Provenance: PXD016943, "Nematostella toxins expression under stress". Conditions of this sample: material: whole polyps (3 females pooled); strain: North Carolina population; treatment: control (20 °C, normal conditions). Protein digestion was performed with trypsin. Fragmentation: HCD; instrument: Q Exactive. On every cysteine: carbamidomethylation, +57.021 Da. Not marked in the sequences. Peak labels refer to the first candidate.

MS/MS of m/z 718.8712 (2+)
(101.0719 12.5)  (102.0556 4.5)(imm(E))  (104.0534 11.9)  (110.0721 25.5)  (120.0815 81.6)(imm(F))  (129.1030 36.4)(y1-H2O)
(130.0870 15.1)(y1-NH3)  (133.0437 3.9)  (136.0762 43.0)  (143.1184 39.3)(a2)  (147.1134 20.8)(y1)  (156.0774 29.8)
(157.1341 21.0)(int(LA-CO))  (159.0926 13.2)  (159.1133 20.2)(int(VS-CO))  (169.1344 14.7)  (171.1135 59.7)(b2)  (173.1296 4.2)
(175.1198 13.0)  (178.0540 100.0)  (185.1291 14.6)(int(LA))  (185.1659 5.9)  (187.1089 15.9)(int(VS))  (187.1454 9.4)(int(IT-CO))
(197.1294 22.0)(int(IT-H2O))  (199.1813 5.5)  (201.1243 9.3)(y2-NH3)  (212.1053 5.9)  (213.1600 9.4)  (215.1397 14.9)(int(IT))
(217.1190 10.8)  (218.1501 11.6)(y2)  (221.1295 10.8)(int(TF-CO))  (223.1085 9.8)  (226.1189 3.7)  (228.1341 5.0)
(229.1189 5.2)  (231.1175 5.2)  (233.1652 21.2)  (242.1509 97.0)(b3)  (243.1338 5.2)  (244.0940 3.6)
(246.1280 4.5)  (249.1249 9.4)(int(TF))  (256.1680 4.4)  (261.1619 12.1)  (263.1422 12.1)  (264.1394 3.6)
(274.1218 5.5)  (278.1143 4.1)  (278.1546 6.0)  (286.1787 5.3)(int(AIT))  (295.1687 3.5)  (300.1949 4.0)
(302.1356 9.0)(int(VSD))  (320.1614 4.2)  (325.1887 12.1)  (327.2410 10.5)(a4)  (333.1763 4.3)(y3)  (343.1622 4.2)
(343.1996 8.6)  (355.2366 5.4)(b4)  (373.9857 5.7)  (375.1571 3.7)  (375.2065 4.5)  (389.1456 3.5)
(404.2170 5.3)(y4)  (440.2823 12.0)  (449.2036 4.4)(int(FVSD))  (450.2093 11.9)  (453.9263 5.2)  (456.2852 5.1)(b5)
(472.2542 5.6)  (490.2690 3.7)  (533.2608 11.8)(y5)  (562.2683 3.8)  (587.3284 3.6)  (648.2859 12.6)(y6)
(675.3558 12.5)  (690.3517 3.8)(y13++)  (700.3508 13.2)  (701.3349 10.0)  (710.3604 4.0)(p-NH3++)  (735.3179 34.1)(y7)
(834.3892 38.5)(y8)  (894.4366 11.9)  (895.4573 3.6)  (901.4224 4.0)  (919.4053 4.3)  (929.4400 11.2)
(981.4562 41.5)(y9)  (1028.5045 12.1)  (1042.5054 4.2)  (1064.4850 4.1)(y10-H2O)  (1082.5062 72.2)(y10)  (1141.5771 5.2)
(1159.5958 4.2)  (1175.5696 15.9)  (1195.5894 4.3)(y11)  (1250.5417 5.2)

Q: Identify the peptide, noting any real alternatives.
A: GLAITFVSDEADAK
Reliability: 0.99
Runners-up: nothing close

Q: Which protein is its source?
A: RNA helicase (NEMVEDRAFT_v1g236766, A7RYW1), residues 387 to 400.

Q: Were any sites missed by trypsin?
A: Zero.

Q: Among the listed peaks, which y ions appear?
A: y1, y2, y3, y4, y5, y6, y7, y8, y9, y10, y11 and y13.